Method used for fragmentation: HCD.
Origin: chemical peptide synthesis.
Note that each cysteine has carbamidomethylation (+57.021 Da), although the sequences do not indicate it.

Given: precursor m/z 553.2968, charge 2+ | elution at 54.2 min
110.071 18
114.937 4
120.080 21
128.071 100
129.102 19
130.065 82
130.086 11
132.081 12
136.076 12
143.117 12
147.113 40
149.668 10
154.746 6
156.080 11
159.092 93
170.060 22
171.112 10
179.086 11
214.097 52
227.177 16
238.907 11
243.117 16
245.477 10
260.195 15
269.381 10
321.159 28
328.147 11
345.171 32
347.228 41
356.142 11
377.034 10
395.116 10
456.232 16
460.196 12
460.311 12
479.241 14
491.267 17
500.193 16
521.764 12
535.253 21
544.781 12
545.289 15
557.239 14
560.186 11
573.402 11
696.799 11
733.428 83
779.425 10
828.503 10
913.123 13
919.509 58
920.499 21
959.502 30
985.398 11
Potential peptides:
- WWCLLSLK | 99%
Mods: only the fixed ones
Calculated mass: 1104.5790 Da
Intensity explained: 36%
Cleavages seen: 7 of 7
Residues the ladder does not order: none
Ion assignments: 147.113 is y(1), 260.195 is y(2), 347.228 is y(3), 460.311 is y(4), 573.402 is y(5), 733.428 is y(6), 919.509 is y(7), 129.102 is y(1)-18, 130.086 is y(1)-17, 345.171 is a(2), 544.781 is precursor-17^2+, 159.092 is imm(W)